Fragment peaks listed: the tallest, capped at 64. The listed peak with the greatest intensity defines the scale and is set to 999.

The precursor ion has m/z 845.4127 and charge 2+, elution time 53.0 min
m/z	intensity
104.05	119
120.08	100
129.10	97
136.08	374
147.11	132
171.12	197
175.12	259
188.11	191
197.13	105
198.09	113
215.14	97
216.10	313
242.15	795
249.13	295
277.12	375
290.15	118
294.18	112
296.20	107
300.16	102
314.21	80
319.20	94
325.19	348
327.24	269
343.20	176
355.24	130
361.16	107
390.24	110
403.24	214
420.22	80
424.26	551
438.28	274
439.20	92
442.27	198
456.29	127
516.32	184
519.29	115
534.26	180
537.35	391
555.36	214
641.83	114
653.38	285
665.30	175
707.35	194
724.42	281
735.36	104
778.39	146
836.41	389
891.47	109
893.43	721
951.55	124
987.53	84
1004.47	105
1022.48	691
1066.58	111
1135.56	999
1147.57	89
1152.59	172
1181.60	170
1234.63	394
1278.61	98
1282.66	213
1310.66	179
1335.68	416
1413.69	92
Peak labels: 175.12 -> y1 +R, 290.15 -> y2 +D, 403.24 -> y3 +I, 516.32 -> y4 +I, 653.38 -> y5 +H, 724.42 -> y6 +A, 951.55 -> y8 +NL, 1066.58 -> y9 +D, 1181.60 -> y10 +D, 1282.66 -> y11 +T, 641.83 -> y11(2+), 1413.69 -> y12 +M, 707.35 -> y12(2+), 277.12 -> b2 +EF, 249.13 -> a2, 836.41 -> parent-H2O(2+), 104.05 -> imm. M, 120.08 -> imm. F
Ranked matches:
1. EFMTDDNLAHIIDR [99%]
PTMs: none | Elemental formula: C72H112N20O25S | Theoretical neutral mass: 1688.7828 Da | Explained intensity: 25% | Cleavages seen: 11 of 13 | Protein's organism: Brochothrix thermosphacta | Stretches of unproven order: E1-F2, N7-L8

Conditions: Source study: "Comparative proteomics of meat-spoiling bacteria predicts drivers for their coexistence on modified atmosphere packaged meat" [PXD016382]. The sample: material: bacterial cells; medium: meat simulation medium; time: exponential growth phase. Proteins were subjected to digestion with trypsin. Instrument: Q Exactive HF-X (fragmentation by HCD).